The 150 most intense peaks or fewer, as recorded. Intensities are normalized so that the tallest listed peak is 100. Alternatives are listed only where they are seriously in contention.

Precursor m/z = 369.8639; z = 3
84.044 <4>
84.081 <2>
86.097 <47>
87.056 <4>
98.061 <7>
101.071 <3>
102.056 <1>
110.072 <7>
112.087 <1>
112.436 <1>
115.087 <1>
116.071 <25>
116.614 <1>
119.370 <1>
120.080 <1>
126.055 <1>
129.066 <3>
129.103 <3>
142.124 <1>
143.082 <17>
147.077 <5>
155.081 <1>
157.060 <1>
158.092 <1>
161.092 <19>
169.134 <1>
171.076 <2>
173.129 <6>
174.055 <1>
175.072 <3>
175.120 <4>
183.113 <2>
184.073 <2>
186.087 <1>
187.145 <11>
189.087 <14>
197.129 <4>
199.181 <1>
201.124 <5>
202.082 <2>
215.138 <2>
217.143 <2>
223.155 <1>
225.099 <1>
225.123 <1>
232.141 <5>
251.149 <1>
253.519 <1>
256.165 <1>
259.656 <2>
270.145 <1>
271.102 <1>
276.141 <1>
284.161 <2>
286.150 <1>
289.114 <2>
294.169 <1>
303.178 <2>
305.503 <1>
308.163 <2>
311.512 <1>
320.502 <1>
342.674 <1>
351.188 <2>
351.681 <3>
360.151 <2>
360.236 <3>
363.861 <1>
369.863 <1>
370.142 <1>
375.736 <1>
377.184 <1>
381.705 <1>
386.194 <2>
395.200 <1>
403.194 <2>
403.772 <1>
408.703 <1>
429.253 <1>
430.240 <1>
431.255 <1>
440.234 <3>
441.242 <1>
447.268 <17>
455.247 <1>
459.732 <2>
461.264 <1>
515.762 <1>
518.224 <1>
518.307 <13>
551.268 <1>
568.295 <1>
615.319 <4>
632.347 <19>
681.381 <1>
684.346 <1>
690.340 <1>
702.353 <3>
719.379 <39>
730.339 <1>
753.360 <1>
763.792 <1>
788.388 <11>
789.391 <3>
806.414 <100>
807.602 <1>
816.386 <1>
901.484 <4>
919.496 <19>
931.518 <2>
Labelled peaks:
Imm-K-17: 84.081
Imm-L/I: 86.097
Imm-N: 87.056
Imm-R-17: 112.087
internal-SS-28: 147.077
internal-SS-18: 157.060
y1-17: 158.092
a2: 161.092
b2-18: 171.076
internal-IS-28: 173.129
internal-SS: 175.072
y1: 175.120
internal-IS-18: 183.113
internal-SN-18: 184.073
internal-NA: 186.087
internal-TI-28: 187.145
b2: 189.087
internal-TI-18: 197.129
internal-IS: 201.124
internal-SN: 202.082
internal-TI: 215.138
y2: 232.141
y5(2+): 259.656
internal-SSN-18: 271.102
b3-18: 284.161
internal-SSN: 289.114
y6-17(2+): 308.163
y7-18(2+): 351.188
y7-17(2+): 351.681
internal-SSNA: 360.151
y3: 360.236
p-18(3+): 363.861
p(3+): 369.863
y8-17(2+): 395.200
y4-18: 429.253
y4-17: 430.240
y4: 447.268
y5: 518.307
y6-17: 615.319
y6: 632.347
y7-17: 702.353
y7: 719.379
b8-18: 730.339
y8: 806.414
y9-18: 901.484
y9: 919.496
Top candidate: STISSNASKGR
Confidence in the match: 0.99
Formula: C43H78N16O18
Calculated mass: 1106.5680 Da
Precursor mass error: +1.7 ppm
Backbone bonds with an ion: 9 of 10
From protein: PRELI domain containing protein 3B (PRELID3B, Q9Y3B1)
Protein positions: 147-157
Organism: Homo sapiens
Neutral mass: 1106.570 Da
Order not shown by the fragments: S1-T2

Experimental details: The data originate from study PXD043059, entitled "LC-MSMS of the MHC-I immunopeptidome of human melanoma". Derived from Homo sapiens. The sample: extract: MHC class I immunoprecipitated peptides. No protease digestion was performed before the peptides were measured. The peptides were measured on orbitrap.